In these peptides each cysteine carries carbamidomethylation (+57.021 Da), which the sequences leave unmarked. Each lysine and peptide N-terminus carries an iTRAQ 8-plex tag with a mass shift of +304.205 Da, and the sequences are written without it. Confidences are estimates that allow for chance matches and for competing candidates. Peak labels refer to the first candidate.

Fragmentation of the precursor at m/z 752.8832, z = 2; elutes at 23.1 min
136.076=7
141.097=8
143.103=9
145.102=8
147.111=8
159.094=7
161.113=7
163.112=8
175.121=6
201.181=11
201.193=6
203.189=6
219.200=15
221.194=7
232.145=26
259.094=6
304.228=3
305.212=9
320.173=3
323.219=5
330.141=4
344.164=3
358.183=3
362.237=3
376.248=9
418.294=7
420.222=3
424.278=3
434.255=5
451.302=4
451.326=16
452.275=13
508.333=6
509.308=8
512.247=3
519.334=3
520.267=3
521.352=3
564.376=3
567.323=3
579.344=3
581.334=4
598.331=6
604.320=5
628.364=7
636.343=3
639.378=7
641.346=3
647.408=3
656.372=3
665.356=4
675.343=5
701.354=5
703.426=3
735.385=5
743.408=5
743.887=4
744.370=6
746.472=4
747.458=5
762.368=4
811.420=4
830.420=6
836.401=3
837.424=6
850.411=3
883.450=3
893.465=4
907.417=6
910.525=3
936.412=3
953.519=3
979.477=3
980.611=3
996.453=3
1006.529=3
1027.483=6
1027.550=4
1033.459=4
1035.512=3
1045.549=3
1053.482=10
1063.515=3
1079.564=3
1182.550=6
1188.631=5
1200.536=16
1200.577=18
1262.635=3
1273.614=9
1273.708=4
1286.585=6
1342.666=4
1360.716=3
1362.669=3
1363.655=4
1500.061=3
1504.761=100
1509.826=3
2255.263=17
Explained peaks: 175.121 y1; 232.145 y2; 305.212 tag ion; 330.141 y3-17; 424.278 a1; 452.275 b1; 509.308 b2; 628.364 a3; 656.372 b3; 675.343 y7; 743.408 b4; 743.887 p-18^2; 744.370 p-17^2; 762.368 y8; 830.420 b5; 883.450 b6-18; 1053.482 y11; 1273.614 b10; 1504.761 p
Candidate sequences:
1. FGFSSAGSLDGR [99%]
Share of listed intensity explained: 35%
Bond coverage: 7 of 11
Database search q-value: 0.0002

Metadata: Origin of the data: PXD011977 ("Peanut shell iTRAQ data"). The sample originates from Arachis hypogaea. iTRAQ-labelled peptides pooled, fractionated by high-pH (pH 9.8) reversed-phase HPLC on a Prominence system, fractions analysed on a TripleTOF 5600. The sample: run type: fraction series; material: shell; extract: high-pH reversed-phase peptide fraction; itraq channels: mixed treatment conditions. The digest was prepared with trypsin. Acquisition was done on TripleTOF 5600.